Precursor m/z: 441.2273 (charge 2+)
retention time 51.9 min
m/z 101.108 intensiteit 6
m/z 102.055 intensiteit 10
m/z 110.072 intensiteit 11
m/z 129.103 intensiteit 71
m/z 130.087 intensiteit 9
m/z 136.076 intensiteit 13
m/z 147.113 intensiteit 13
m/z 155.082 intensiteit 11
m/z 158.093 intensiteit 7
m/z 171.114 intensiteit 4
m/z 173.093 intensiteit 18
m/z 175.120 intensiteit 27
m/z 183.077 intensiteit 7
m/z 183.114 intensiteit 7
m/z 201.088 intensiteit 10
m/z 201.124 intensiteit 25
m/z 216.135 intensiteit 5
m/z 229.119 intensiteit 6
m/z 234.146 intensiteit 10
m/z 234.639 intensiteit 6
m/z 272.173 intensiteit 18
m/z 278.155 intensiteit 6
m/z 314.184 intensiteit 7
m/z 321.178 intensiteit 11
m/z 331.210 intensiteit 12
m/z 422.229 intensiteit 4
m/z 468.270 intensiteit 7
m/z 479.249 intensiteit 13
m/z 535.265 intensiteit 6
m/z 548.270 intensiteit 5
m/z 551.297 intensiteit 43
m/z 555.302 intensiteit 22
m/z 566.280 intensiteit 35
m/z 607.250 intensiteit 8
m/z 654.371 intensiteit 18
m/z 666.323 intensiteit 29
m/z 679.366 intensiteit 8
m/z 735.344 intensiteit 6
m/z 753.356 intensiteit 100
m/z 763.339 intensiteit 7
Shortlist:
1. KSDGYGVR - firm, 99%
Formula: C37H60N12O13
Precursor error: -0.3 ppm
Cleavages seen: 5 of 7
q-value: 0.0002
Observed mass: 880.440 Da
Annotation: a1 = 101.108 | Y immonium = 136.076 | y1-NH3 = 158.093 | y1 = 175.120 | b2 = 216.135 | y3-NH3 = 314.184 | y3 = 331.210 | y5 = 551.297 | y6 = 666.323 | y7-H2O = 735.344 | y7 = 753.356

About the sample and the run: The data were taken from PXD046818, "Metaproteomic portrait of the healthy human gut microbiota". Sample conditions: organism: human gut metagenome; material: feces; clinical group: healthy. enzyme=trypsin. Spectra were recorded on orbitrap using HCD fragmentation.